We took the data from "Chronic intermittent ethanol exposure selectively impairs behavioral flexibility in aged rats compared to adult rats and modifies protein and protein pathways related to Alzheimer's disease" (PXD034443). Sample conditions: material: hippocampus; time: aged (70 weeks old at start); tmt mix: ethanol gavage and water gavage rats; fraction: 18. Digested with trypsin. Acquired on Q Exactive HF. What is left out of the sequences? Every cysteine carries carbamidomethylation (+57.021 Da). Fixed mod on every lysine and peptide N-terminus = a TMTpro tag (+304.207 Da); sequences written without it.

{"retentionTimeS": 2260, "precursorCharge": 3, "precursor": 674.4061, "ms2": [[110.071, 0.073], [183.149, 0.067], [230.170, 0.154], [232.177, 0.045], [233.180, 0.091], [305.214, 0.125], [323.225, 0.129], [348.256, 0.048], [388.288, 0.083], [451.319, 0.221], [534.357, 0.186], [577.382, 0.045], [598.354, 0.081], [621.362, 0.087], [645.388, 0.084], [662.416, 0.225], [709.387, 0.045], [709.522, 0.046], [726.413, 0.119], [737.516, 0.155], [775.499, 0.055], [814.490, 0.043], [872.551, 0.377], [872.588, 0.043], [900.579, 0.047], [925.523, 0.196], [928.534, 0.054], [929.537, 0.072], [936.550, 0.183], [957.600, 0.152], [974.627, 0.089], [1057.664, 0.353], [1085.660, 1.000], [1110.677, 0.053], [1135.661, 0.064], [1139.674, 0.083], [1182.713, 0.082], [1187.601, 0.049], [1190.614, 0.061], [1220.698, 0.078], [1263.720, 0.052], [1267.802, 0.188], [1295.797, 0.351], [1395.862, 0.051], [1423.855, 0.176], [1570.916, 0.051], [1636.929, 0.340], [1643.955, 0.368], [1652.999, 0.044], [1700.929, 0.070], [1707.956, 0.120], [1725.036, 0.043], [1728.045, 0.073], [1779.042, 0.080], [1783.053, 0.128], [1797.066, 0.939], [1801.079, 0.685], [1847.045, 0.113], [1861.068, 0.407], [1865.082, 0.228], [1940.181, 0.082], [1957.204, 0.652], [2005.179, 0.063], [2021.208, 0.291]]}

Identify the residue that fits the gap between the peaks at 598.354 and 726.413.
A residue mass of 128.059, that of glutamine (Q), matches the observed gap of 128.059.

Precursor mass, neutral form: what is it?
2020.196 Da, from (m/z − 1.00728) × 3.

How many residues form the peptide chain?
Peptide length = 9 residues.

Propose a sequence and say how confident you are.
KYGQPIQM[+15.9949]K (99%)

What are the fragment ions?
b4: 1085.66
y5-CH4SO: 872.55
a4: 1057.66
b6: 1295.80
precursor: 2021.21
y3-CH4SO: 662.42
y1: 451.32
a6: 1267.80
y2-CH4SO: 534.36
y5: 936.55
b7: 1423.86
b1: 737.52
b3: 957.60
tag ion: 305.21
y3: 726.41
b5: 1182.71
y2: 598.35
y8-CH4SO: 1220.70
y4-CH4SO: 775.50
a7: 1395.86
b2: 900.58
a1: 709.52
y3-NH3: 709.39
a2: 872.59

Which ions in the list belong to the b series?
b1, b2, b3, b4, b5, b6 and b7.

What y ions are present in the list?
y1, y2, y3 and y5.

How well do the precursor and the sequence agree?
The calculated value is m/z 674.4060, and the resulting error is +0.2 ppm.